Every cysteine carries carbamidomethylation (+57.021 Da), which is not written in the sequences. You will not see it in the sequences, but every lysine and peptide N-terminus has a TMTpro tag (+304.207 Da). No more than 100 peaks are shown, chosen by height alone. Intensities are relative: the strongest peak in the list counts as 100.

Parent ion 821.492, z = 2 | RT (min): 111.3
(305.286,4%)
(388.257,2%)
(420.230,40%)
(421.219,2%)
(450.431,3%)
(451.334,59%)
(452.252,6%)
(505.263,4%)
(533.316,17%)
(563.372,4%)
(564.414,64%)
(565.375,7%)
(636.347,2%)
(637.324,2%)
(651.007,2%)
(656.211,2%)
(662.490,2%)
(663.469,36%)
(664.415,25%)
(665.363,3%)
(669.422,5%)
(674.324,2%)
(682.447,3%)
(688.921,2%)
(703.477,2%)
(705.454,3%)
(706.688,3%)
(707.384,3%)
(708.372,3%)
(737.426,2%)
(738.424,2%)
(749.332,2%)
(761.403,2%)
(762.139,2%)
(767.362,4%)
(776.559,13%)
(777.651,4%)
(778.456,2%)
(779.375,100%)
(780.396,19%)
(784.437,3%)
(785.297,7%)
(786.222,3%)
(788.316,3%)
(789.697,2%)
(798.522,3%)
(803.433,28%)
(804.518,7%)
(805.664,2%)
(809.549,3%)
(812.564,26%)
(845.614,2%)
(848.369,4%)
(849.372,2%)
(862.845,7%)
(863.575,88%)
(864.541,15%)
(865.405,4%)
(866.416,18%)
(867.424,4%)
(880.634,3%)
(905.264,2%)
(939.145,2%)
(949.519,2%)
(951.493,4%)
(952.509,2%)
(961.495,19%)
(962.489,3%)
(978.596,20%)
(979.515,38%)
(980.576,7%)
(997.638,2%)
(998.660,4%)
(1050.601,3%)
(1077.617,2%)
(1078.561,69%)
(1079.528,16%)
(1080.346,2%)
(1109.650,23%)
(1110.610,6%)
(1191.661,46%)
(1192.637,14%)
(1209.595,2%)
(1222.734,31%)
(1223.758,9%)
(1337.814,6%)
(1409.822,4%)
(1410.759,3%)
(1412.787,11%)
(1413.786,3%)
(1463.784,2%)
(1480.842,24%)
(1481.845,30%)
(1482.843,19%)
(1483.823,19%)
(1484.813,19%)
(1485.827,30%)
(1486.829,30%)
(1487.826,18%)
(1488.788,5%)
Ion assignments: 451.334 y1 +K | 564.414 y2 +L | 663.469 y3 +V | 776.559 y4 +L | 863.575 y5 +S | 978.596 y6 +D | 1109.650 y7 +M | 1222.734 y8 +I | 420.230 b1 +D | 533.316 b2 +I | 779.375 b4 +MD | 866.416 b5 +S | 979.515 b6 +L | 1078.561 b7 +V | 1191.661 b8 +L | 761.403 b4-H2O | 961.495 b6-H2O | 636.347 a3 | 867.424 b5 isotope | 962.489 b6-H2O isotope
Candidates: {"DIMDSLVLK": "99%"}
Calculated mass: 1640.9668 Da | Matched intensity: 55% | Cleavages seen: 8 of 8 | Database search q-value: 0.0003 | Neutral mass: 1640.969 Da

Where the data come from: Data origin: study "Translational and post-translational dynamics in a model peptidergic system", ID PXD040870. The sample analysed here came from Rattus norvegicus. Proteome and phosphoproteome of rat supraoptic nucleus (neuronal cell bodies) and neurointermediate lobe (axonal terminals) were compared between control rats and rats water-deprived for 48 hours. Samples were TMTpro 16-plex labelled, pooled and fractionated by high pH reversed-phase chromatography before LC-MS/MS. Conditions of this sample: strain: Sprague Dawley; material: supraoptic nucleus (neuronal cell bodies); group: treatments mixed within TMT plex: control and 48 h water deprivation; fraction: 12. The protein sample was treated with trypsin for digestion. Fragmentation: CID; instrument: Orbitrap Fusion Lumos.